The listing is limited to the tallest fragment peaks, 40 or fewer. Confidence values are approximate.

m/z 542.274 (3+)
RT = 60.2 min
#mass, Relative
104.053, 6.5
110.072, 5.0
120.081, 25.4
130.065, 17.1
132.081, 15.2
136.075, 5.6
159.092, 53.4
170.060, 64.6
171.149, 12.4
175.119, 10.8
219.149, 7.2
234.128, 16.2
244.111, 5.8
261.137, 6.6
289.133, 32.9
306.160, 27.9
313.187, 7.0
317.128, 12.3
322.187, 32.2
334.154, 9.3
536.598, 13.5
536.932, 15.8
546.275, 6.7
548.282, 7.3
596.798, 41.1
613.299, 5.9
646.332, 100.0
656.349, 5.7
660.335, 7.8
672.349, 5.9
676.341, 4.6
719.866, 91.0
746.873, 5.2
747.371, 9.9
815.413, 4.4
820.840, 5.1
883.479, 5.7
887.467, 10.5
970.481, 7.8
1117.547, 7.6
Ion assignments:
120.081 imm. F
159.092 imm. W
175.119 y1
306.160 a2
322.187 y2
334.154 b2
536.598 prec-NH3 3+
536.932 prec-NH3 3+ isotope
546.275 y8 2+
548.282 y4
596.798 y9 2+
646.332 y10 2+
676.341 y5
719.866 y11 2+
815.413 y6-NH3
Ranking: {"WFVTC[Carbamidomethyl]VRQPEFR": "99%"}
Modified residues: carbamidomethylation on C5 | Formula: C75H109N21O18S | Intensity explained: 60% | Species: Homo sapiens | Observed mass: 1623.800 Da

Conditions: Species sampled: Homo sapiens. Experimental condition: extract: whole proteome; method: triplex SILAC (light/medium/heavy), basic reversed-phase fractionation, Q Exactive; silac mix: light DMSO, medium lenalidomide 1 uM, heavy lenalidomide 10 uM; fraction: 01. Proteolysis: trypsin. Tandem mass spectra were obtained by HCD.